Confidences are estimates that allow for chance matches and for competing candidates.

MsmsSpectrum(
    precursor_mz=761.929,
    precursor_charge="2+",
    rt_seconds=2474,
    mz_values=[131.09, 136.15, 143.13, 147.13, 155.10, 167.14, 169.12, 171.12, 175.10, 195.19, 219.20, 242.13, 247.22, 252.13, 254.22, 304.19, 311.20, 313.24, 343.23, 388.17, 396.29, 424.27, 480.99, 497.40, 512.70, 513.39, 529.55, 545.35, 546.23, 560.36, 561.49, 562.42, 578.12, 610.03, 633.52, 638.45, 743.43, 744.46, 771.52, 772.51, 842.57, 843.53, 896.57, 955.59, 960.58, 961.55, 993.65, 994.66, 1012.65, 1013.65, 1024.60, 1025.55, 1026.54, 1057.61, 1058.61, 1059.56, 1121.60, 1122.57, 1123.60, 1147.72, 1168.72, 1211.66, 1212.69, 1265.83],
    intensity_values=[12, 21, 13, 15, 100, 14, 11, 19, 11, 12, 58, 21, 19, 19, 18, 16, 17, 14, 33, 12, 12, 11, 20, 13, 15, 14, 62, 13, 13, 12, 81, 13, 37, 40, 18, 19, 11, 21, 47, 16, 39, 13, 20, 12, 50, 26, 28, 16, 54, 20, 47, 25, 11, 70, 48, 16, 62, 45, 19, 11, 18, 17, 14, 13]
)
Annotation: 143.13 a2, 147.13 y1, 171.12 b2, 343.23 y3, 545.35 y5, 633.52 y13++, 771.52 y7, 772.51 y7 13C, 842.57 y8, 843.53 y8 13C, 955.59 y9, 960.58 b11-H2O, 961.55 b11-H2O 13C, 1012.65 y10, 1013.65 y10 13C, 1168.72 y12, 1265.83 y13
Peptide call: AVSPGVGIAPETTPVK
ID confidence: secure
Elemental formula: C68H115N17O22
Calculated mass: 1521.8403 Da
Explained intensity: 26%
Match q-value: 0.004
Protein: Uncharacterized protein (Tb11.01.3500, Q383B7)
Location: 10-25
Species: Trypanosoma brucei
Measured neutral mass: 1521.843 Da

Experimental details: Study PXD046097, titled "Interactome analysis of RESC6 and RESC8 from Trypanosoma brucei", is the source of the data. This sample is of Trypanosoma brucei origin. The study asks how the organizer protein RESC14 shapes protein interactions within the RNA editing substrate binding complex in Trypanosoma brucei mitochondria. RESC6 and RESC8 were TurboID-tagged in a RESC14 RNAi background, biotinylated mitochondrial proteins were pulled down with streptavidin, and the parental 29-13 cells served as the negative control. Experimental condition: strain: procyclic form 29-13; material: mitochondrial extract; extract: streptavidin pulldown of biotinylated proteins; genotype: RESC8-TurboID, RESC14 RNAi. Digestion of the proteins employed trypsin. Note that the data were acquired on Orbitrap Fusion Lumos with HCD fragmentation. Fragment tolerance: 0.5 m/z.